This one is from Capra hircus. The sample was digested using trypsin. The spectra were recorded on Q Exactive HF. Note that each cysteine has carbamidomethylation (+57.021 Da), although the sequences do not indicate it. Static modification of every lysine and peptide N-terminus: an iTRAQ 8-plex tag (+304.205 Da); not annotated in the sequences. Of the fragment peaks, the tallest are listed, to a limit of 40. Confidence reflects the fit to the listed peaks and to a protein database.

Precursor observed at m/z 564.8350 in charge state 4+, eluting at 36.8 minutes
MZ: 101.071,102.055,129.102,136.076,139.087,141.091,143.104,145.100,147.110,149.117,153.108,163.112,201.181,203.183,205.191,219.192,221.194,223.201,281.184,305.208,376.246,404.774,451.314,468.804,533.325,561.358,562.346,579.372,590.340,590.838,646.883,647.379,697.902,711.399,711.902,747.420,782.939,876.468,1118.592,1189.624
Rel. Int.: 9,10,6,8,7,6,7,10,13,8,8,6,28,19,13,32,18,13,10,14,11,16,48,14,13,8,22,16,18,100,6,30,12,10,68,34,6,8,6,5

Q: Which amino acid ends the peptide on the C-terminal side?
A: K, lysine.

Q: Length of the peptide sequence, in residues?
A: 12 residues long.

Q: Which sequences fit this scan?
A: AKQEDLEAALQK - 0.99

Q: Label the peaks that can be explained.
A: 101.071: Q immonium; 102.055: E immonium; 305.208: whole tag; 376.246: b1; 404.774: b2++; 451.314: y1; 468.804: b3++; 533.325: b4++; 561.358: y2-H2O; 562.346: y2-NH3; 579.372: y2; 590.838: b5++; 647.379: b6++; 711.902: b7++; 747.420: b8++; 782.939: b9++

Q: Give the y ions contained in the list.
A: y1 and y2.